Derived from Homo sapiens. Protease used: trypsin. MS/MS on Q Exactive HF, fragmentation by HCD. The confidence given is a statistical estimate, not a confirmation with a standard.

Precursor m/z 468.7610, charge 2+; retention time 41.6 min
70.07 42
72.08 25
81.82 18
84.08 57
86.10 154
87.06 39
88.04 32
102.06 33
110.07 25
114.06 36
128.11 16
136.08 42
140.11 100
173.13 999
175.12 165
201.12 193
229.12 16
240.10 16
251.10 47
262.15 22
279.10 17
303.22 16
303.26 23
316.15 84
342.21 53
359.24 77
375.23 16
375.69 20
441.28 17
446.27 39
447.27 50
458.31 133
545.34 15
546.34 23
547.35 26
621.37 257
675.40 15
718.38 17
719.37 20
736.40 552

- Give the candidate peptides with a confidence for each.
  SLDYVK[+56.0262]R
Match confidence: fairly confident
Alternatives: none close

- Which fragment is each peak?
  [(173.13, "a2"), (736.40, "y5"), (621.37, "y4"), (201.12, "b2"), (175.12, "y1"), (86.10, "L/I immonium"), (458.31, "y3"), (316.15, "b3"), (359.24, "y2"), (342.21, "y2-17"), (251.10, "internal-DY-28"), (136.08, "Y immonium"), (88.04, "D immonium"), (72.08, "V immonium"), (719.37, "y5-17"), (279.10, "internal-DY"), (718.38, "y5-18"), (229.12, "internal-LD")]

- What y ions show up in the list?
  y1, y2, y3, y4 and y5.

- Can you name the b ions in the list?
  b2 and b3.

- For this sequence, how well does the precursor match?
  Calculated m/z 468.7611 implies an error of -0.2 ppm.

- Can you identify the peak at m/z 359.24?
  m/z 359.24 is labelled y2, which refers to the last 2 residues (KR), charge 1+.